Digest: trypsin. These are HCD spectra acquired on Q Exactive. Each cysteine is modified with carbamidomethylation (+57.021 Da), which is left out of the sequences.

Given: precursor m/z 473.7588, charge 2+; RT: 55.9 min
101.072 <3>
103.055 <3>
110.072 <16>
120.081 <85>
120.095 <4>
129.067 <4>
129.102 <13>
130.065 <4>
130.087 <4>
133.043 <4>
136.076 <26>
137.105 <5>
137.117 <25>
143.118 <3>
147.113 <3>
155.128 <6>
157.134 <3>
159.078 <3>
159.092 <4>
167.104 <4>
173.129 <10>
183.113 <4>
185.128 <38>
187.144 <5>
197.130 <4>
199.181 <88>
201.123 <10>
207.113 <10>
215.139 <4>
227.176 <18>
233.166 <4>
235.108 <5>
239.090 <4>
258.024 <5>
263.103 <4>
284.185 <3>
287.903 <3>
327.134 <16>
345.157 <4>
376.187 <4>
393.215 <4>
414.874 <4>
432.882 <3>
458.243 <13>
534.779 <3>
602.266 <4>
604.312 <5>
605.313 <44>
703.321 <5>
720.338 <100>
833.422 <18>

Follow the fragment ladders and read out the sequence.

The precursor at m/z 473.7588 with charge 2+ has a neutral mass of 945.503 Da.

y-ion ladder, read starting at the C-terminus, from H2O plus a proton (19.018):
y1 185.128: +166.110 = R(+10.01)
y2 345.157: +160.029 = C(+57.02)
y3 458.243: +113.086 = L/I
y4 605.313: +147.070 = F
y5 720.338: +115.025 = D
y6 833.422: +113.084 = L/I
Beyond the last y ion, up to the whole peptide (MH+): 113.09 = L/I

For the matched peptide, LLDFLCR[+10.0083], the calculated mass is 945.498 Da. Caveat: nothing in these steps tells L from I.

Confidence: 0.99
Fragment matches: 720.34 = y5; 199.18 = a2; 120.08 = imm(F); 605.31 = y4; 185.13 = y1; 833.42 = y6; 227.18 = b2; 458.24 = y3; 235.11 = int. DF-CO; 263.10 = int. DF; 345.16 = y2; 376.19 = int. LDF; 133.04 = imm(C(cam))